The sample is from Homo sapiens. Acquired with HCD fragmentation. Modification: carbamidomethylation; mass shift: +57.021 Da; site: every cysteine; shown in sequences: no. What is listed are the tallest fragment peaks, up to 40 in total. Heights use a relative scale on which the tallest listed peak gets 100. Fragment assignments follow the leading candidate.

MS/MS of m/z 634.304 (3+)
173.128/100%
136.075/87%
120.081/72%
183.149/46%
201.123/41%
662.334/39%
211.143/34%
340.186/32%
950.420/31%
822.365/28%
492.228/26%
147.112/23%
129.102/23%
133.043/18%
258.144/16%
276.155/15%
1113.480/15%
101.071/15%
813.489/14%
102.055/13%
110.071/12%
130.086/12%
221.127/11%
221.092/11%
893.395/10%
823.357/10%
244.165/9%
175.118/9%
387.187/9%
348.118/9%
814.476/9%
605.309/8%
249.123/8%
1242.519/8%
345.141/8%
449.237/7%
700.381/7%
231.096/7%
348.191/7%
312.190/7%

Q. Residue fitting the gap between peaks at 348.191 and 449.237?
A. The gap comes to 101.046. The residue that fits is threonine (T), residue mass 101.048.

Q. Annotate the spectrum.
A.
| m/z | ion |
|---|---|
| 173.128 | a2 |
| 136.075 | imm(Y) |
| 120.081 | imm(F) |
| 183.149 | internal-PL-CO |
| 201.123 | b2 |
| 662.334 | y6 |
| 211.143 | internal-PL |
| 340.186 | internal-PLE |
| 950.420 | y9 |
| 822.365 | y7 |
| 492.228 | y4 |
| 147.112 | y1 |
| 129.102 | y1-H2O |
| 133.043 | imm(C(cam)) |
| 258.144 | y2-H2O |
| 276.155 | y2 |
| 1113.480 | y10 |
| 102.055 | imm(E) |
| 130.086 | y1-NH3 |
| 221.127 | internal-FT-CO |
| 221.092 | internal-YG |
| 893.395 | y8 |
| 387.187 | y3-H2O |
| 605.309 | y5 |
| 249.123 | internal-FT |
| 1242.519 | y11 |
| 449.237 | b4 |
| 348.191 | b3 |
| 312.190 | internal-TPL |

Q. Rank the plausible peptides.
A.
#1 TVFTPLEYGACGLSEEK 0.99

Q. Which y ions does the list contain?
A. y1, y2, y4, y5, y6, y7, y8, y9, y10 and y11.

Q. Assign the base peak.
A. The ion a2 gives the peak at m/z 173.128; it corresponds to the first 2 residues (TV), charge 1+, minus CO.

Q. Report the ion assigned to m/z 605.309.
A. m/z 605.309 represents y5, namely the last 5 residues (LSEEK), charge 1+.

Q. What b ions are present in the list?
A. b2, b3 and b4.